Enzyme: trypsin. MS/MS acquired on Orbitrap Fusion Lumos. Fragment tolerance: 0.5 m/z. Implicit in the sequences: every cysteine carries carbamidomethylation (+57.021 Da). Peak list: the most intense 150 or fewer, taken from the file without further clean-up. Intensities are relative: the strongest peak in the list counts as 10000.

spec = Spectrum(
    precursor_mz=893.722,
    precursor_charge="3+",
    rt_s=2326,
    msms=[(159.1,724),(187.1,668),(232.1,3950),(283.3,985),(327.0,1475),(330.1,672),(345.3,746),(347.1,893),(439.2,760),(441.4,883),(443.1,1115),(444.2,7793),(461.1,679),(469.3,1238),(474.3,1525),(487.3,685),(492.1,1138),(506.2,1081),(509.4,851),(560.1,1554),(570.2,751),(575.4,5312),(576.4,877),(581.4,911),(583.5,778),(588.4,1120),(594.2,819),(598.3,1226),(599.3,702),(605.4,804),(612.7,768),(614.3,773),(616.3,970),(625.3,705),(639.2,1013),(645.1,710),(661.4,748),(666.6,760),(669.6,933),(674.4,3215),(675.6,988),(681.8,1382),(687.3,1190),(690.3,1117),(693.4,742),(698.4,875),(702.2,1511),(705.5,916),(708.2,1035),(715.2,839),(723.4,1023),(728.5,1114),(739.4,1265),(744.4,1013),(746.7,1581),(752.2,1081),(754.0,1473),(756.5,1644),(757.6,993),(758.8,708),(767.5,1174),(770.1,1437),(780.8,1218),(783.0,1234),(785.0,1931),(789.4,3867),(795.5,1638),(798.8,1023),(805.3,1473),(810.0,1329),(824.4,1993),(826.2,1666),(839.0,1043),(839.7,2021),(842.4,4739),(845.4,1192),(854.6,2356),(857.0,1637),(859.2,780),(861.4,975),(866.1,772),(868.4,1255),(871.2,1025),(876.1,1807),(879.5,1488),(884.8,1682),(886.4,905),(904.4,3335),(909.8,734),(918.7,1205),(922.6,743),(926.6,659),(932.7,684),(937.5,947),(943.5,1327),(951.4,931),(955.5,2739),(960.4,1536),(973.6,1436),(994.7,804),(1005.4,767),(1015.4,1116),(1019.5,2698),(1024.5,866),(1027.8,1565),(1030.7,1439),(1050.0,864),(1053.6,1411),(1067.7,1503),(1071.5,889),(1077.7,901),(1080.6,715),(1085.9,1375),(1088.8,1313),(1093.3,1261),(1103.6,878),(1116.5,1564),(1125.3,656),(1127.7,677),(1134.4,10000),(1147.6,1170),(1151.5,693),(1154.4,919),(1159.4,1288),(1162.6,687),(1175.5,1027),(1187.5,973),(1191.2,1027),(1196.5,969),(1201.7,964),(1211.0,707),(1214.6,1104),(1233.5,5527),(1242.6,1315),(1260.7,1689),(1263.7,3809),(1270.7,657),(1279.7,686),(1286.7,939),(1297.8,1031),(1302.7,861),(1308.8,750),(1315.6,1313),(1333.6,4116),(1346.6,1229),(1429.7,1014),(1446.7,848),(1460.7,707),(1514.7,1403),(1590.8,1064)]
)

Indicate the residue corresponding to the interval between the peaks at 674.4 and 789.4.
Observed difference: 115.0. Matching residue: aspartate (D). Residue mass: 115.0.

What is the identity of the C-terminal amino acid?
That is arginine (R).

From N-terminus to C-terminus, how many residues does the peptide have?
The peptide has 24 residues.

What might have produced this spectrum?
  SVTGFPNAWEEDIVDDDDVMPDGR: near certain, 99%

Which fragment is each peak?
187.1 [b2]; 232.1 [y2]; 330.1 [y3-NH3]; 345.3 [b4]; 347.1 [y3]; 444.2 [y4]; 474.3 [b5-H2O]; 575.4 [y5]; 576.4 [y5 isotope]; 674.4 [y6]; 789.4 [y7]; 886.4 [y8-H2O]; 904.4 [y8]; 960.4 [b9]; 1019.5 [y9]; 1071.5 [b10-H2O]; 1116.5 [y10-H2O]; 1134.4 [y10]; 1196.5 [y21++]; 1233.5 [y11]; 1315.6 [b12-H2O]; 1333.6 [b12]; 1346.6 [y12]; 1446.7 [b13]; 1590.8 [y14]